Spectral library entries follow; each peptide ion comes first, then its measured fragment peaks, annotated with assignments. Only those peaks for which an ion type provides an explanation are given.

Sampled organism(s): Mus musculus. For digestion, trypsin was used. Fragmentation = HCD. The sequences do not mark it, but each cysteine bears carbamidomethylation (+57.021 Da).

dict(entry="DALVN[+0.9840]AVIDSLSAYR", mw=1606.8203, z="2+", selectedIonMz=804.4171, mass_to_charge=[136.076, 159.078, 175.119, 187.071, 272.160, 286.139, 300.154, 399.224, 496.256, 696.367, 795.410, 811.392, 924.477, 1023.544, 1094.573, 1209.612, 1308.682], ab=[415, 159, 370, 558, 113, 175, 985, 178, 129, 311, 262, 235, 451, 388, 208, 999, 259], annotation=["imm. Y", "a2+", "y1+", "b2+", "a3+", "internal VN[+0.9840]A", "b3+", "b4+", "y4+", "y6+", "prec-H2O++", "y7+", "y8+", "y9+", "y10+", "y11+", "y12+"])
Estimated confidence: 99%